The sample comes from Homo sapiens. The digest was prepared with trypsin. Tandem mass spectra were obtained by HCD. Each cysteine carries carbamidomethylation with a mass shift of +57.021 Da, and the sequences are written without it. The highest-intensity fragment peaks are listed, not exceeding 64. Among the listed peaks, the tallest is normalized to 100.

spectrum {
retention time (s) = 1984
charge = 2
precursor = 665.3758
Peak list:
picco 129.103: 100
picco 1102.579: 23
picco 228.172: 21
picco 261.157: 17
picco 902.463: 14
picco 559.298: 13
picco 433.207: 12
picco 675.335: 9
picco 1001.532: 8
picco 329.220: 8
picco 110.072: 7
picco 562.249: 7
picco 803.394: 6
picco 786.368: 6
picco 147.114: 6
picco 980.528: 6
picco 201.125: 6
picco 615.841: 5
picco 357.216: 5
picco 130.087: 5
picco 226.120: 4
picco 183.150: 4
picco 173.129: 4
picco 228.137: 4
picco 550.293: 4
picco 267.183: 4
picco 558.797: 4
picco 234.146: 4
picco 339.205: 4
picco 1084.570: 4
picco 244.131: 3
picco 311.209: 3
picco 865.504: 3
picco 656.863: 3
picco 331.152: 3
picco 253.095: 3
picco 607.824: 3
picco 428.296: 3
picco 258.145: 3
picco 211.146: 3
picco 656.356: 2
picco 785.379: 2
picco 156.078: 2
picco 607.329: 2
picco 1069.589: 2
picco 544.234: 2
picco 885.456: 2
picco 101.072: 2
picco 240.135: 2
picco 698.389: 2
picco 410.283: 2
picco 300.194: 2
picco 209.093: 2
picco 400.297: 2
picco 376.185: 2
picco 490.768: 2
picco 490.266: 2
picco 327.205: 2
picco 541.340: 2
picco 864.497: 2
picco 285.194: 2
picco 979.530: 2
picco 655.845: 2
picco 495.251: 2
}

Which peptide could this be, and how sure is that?
VKTVVQLEGDNK
P(correct): 99%
Other candidates: none

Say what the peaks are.
147.114 = y1, 261.157 = y2, 376.185 = y3, 433.207 = y4, 562.249 = y5, 675.335 = y6, 803.394 = y7, 902.463 = y8, 1001.532 = y9, 1102.579 = y10, 615.841 = y11++, 228.172 = b2, 329.220 = b3, 1069.589 = b10, 129.103 = y1-H2O, 130.087 = y1-NH3, 244.131 = y2-NH3, 544.234 = y5-H2O, 785.379 = y7-H2O, 786.368 = y7-NH3, 1084.570 = y10-H2O, 607.329 = y11-NH3++, 211.146 = b2-NH3, 311.209 = b3-H2O, 656.863 = p-NH3++, 173.129 = int(TV-CO), 201.125 = int(TV), 228.137 = int(VQ), 300.194 = int(TVV), 327.205 = int(VVQ), 101.072 = immonium Q

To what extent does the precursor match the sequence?
The computed m/z is 665.3723; the error is therefore +5.3 ppm.

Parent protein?
Fatty acid-binding protein, liver (FABP1, P07148), residues 79 to 90.

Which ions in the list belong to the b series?
b2, b3 and b10.